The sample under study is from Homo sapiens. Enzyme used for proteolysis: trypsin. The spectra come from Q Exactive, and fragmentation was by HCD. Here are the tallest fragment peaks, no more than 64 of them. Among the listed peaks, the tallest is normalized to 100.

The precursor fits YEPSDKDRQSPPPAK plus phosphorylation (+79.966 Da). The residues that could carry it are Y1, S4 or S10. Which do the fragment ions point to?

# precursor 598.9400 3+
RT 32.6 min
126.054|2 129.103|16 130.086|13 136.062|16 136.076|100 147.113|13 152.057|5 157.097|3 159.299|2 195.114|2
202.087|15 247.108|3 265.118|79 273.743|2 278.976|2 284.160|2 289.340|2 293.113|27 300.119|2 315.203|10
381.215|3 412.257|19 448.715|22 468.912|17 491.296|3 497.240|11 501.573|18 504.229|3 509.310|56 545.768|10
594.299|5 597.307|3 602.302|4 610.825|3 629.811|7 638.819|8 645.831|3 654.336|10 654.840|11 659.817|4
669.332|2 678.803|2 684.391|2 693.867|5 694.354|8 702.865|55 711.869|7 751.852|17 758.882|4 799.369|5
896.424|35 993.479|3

The modification is assigned to S10: YEPSDKDRQS(+79.97)PPPAK. The assignment to S10 agrees with y10^2 at 602.302 and y11^2 at 659.817, while the assignment to S4 does not. The evidence from b2 at 293.113, y10^2 at 602.302 and y13^2 at 751.852 fits S10 and not Y1.

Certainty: 0.99
What each peak is: 147.11 [y1 +K] | 315.20 [y3 +PA] | 412.26 [y4 +P] | 509.31 [y5 +P] | 602.30 [y10^2] | 659.82 [y11^2 +D] | 751.85 [y13^2 +PS] | 501.57 [y13^3] | 293.11 [b2 +YE] | 129.10 [y1-H2O] | 130.09 [y1-NH3] | 610.83 [y11-H3PO4^2] | 654.34 [y12-H3PO4^2] | 702.87 [y13-H3PO4^2] | 265.12 [a2] | 195.11 [int. PP] | 300.12 [int. PSD] | 136.08 [imm Y] | 654.84 [y12-H3PO4^2 M+1]